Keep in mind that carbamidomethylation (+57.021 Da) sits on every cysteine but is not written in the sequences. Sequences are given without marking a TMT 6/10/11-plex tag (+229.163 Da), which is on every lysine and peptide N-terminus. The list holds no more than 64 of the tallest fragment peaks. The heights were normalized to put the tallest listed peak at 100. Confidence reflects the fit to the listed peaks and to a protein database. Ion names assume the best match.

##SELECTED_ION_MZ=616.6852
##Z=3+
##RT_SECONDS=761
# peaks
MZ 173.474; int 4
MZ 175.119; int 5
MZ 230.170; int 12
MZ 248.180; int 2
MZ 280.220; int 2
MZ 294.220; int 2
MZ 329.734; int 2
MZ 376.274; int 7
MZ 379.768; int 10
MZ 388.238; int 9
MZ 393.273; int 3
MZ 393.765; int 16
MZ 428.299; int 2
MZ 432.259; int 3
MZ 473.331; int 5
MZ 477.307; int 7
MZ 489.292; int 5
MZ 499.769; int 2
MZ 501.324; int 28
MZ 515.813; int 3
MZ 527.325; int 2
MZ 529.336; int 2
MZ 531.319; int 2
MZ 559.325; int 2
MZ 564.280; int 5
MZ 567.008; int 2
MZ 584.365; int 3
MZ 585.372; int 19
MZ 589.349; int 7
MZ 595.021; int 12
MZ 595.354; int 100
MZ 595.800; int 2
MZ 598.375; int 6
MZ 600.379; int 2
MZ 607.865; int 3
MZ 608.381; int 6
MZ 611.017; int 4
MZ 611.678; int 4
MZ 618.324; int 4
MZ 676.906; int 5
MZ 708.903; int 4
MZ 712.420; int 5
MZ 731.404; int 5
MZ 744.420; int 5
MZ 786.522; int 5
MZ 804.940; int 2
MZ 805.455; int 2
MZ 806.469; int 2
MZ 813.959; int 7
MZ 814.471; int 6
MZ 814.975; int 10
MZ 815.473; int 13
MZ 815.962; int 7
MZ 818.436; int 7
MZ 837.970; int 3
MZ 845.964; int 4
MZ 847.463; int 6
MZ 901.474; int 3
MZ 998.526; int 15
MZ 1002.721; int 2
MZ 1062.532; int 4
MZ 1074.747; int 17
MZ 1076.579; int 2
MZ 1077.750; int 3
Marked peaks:
| m/z | ion |
|---|---|
| 175.119 | y1 |
| 432.259 | y4 |
| 618.324 | y6 |
| 731.404 | y7 |
| 818.436 | y8 |
| 1062.532 | y10 |
| 595.800 | y11 2+ |
| 294.220 | b1 2+ |
| 329.734 | b2 2+ |
| 786.522 | b3 |
| 393.765 | b3 2+ |
| 515.813 | b5 2+ |
| 559.325 | b6 2+ |
| 708.903 | b9 2+ |
| 744.420 | b10 2+ |
| 901.474 | y9-CH4SO |
| 998.526 | y10-CH4SO |
| 595.354 | parent-CH4SO 3+ |
| 611.017 | parent-NH3 3+ |
| 230.170 | cleaved tag |
Shortlist:
1) KAQPM(ox)SLGEAVSR 99%
Protein's organism: Chlamydomonas reinhardtii
Order taken from the database: P4-M5, G8-E9, V11-S12

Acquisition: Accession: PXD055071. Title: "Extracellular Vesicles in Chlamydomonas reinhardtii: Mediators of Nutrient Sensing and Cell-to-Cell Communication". Source species: Chlamydomonas reinhardtii. Experimental condition: material: extracellular vesicles from culture medium. The protease used was trypsin. Acquisition details: instrument Orbitrap Fusion, fragmentation HCD.